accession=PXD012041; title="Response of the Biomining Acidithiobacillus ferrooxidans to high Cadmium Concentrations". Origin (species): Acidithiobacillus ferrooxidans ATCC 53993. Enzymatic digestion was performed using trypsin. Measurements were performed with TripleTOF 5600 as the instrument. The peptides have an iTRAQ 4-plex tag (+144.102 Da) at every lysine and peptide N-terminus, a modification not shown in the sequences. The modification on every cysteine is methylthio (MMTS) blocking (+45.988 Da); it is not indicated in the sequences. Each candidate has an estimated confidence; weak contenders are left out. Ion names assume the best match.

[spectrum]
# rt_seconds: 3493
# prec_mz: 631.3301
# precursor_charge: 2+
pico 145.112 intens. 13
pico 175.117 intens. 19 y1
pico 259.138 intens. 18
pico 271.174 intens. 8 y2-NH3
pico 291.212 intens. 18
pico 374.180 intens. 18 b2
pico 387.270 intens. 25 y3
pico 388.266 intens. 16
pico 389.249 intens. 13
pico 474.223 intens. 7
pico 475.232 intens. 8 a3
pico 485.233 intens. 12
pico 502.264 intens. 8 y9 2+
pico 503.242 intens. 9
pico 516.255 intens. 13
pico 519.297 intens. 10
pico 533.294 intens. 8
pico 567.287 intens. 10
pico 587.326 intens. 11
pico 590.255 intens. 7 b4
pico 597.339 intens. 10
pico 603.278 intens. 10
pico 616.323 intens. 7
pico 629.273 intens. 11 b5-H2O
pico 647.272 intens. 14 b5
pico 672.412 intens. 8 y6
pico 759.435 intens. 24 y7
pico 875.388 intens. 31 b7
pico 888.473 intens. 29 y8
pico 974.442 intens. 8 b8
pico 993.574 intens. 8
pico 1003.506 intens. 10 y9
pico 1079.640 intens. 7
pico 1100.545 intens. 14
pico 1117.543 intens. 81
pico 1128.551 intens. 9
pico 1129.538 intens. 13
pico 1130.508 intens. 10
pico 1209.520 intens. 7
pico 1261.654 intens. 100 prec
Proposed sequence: NDESGIDVLR (very strong)
Elemental formula: C49[13C]3H88N15[15N]O20 | Calculated mass: 1260.6432 Da | Precursor error: +2.0 ppm | Share of listed intensity explained: 50% | Cleavages seen: 8 of 9 | From protein: Dynein regulation protein LC7 (DN052_02115, A0A2W1K4W0) | Location: 94-103 | Organism: Acidithiobacillus ferrooxidans